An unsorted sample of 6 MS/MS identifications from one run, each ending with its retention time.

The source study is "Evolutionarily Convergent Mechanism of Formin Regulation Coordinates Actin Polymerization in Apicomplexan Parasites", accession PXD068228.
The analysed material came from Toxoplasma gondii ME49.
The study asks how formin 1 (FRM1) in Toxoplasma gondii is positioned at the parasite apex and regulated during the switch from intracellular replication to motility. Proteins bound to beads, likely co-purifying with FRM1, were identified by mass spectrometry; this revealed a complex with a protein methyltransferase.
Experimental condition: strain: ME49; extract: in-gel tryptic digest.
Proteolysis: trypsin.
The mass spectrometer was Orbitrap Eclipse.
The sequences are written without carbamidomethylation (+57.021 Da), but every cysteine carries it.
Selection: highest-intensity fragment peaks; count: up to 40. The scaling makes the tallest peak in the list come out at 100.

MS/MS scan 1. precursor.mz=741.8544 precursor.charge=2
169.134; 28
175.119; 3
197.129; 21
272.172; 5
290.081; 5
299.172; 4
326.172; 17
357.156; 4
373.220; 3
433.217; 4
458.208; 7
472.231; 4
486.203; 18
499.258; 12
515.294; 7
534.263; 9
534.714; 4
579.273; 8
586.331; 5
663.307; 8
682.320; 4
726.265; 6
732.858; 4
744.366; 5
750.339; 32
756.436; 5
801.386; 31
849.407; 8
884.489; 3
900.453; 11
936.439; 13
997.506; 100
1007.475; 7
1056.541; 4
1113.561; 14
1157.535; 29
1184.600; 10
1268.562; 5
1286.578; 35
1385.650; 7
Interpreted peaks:
997.506,y10
1286.578,y12
801.386,y8
1157.535,y11
169.134,a2
197.129,b2
486.203,b4
326.172,b3
499.258,y10(2+)
900.453,y9
579.273,y11(2+)
458.208,a4
1385.650,y13
744.366,y7
1268.562,y12-H2O
290.081,internal EC
272.172,y2
682.320,b6
357.156,internal CPV
175.119,y1
373.220,y3
Candidates, best first: {"PVECPVGGGQETPR": "high"}
Likely co-fragmented peptide: VAQAGGDQGLAPATAR, charge 2, m/z 741.89; its peaks: b3 299.172, y5 515.294, y6 586.331, y8 756.436, y11 1056.541, y12 1113.561, y13 1184.600
Elution time: 25.2 minutes

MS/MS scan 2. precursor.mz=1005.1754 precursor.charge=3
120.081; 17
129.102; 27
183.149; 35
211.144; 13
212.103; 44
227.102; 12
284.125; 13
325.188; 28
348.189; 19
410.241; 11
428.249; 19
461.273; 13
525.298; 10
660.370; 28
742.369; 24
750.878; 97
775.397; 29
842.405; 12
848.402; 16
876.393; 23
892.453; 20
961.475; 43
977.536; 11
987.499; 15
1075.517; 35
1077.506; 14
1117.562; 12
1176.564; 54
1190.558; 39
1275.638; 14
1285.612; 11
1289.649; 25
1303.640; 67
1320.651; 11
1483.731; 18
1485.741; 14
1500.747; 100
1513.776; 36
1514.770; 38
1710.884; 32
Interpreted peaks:
1500.747,y13
750.878,y13(2+)
1303.640,b13
1176.564,y10
212.103,internal PN
961.475,y8
1190.558,b12
1514.770,b15 isotope
1513.776,b15
1075.517,y9
183.149,internal LP-CO
1710.884,y15
775.397,y7
660.370,y6
325.188,internal IPN
129.102,y1-H2O
1289.649,y11
742.369,y13-NH3(2+)
428.249,b4
348.189,y3
1483.731,y13-NH3
120.081,imm(F)
1275.638,a13
284.125,internal PEG
211.144,internal LP
461.273,y4
227.102,internal PE
842.405,b8
410.241,b4-H2O
525.298,b5
Candidates, best first: {"GEKLPEGMSFGGIPIPNLTNWDAQLNSK": "high"}
Elution time: 110.8 minutes

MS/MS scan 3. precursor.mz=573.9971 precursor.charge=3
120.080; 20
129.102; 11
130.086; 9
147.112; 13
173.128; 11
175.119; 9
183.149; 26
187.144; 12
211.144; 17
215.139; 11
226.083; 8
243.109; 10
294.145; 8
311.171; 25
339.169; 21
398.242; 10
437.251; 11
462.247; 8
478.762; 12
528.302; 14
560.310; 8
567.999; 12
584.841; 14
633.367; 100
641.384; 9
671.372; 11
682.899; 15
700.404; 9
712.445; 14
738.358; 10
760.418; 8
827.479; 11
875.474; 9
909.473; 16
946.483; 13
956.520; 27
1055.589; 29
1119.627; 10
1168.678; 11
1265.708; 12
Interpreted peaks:
633.367,y11(2+)
1055.589,y9
956.520,y8
183.149,internal PI-CO
339.169,b3-NH3
211.144,internal PI
682.899,y12(2+)
584.841,y10(2+)
528.302,y9(2+)
712.445,y6
147.112,y1
1265.708,y11
478.762,y8(2+)
567.999,precursor-H2O(3+)
1168.678,y10
129.102,y1-H2O
827.479,y7
437.251,b4-H2O
243.109,b2
130.086,y1-NH3
226.083,b2-NH3
Candidates, best first: {"QNIVPIVEDARQPLK": "high"}
Elution time: 62.8 minutes

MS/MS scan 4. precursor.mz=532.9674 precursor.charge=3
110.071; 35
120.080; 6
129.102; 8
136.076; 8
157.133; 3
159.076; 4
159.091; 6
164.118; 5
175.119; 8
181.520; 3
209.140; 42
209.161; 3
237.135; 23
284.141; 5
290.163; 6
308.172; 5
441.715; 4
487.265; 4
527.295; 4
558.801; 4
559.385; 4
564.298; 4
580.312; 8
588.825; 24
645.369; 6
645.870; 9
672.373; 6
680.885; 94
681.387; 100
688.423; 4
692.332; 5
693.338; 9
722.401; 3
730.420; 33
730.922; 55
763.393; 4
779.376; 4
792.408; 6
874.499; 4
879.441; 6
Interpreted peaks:
681.387,y11(2+) isotope
680.885,y11(2+)
730.922,y12(2+) isotope
209.140,a2
110.071,imm(H)
730.420,y12(2+)
588.825,y9(2+)
237.135,b2
645.870,b11-H2O(2+)
175.119,y1
580.312,y9-NH3(2+)
290.163,b3-H2O
672.373,y11-NH3(2+)
645.369,y10(2+)
159.091,imm(W)
308.172,b3
284.141,internal PW
527.295,precursor-NH3(3+)
487.265,y4
763.393,y6-NH3
Candidates, best first: {"HVALPWLHRPTNR": "high"}
Elution time: 37.8 minutes

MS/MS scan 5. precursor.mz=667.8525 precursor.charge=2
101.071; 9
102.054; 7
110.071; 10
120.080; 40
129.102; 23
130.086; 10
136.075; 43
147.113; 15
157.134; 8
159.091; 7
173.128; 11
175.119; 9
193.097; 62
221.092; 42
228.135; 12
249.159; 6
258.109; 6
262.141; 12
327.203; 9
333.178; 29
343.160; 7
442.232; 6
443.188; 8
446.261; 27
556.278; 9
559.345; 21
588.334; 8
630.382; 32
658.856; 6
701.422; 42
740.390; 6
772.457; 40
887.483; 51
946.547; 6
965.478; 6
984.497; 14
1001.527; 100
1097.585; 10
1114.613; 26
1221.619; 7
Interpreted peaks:
1001.527,y10
193.097,a2
887.483,y9
136.075,imm(Y)
221.092,b2
701.422,y7
772.457,y8
630.382,y6
333.178,y3
446.261,y4
1114.613,y11
129.102,y1-H2O
559.345,y5
147.113,y1
228.135,internal LN
262.141,y2
130.086,y1-NH3
1097.585,y11-NH3
327.203,internal AAAL
343.160,internal LND
258.109,internal DAA
Candidates, best first: {"GYLNDAAALIADK": "high"}
Elution time: 80.5 minutes

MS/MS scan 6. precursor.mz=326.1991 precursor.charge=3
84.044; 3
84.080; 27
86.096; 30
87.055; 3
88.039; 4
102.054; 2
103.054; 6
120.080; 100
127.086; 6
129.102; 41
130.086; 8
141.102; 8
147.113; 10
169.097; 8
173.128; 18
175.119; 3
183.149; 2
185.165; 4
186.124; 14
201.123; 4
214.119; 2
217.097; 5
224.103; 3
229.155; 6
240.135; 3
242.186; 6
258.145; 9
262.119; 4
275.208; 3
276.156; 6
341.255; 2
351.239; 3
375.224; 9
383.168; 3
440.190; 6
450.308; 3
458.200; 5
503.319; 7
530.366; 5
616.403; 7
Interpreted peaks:
120.080,imm(F)
129.102,y1-H2O
86.096,imm(L/I)
84.080,imm(K-NH3)
186.124,internal NV-CO
147.113,y1
258.145,y2-H2O
375.224,y3
130.086,y1-NH3
616.403,y5
503.319,y4
242.186,internal LK
276.156,y2
262.119,b2
84.044,imm(E-H2O)
87.055,imm(N)
341.255,internal VLK
214.119,internal NV
102.054,imm(E)
Candidates, best first: {"FNVLKVEK": "high"}
Elution time: 33.2 minutes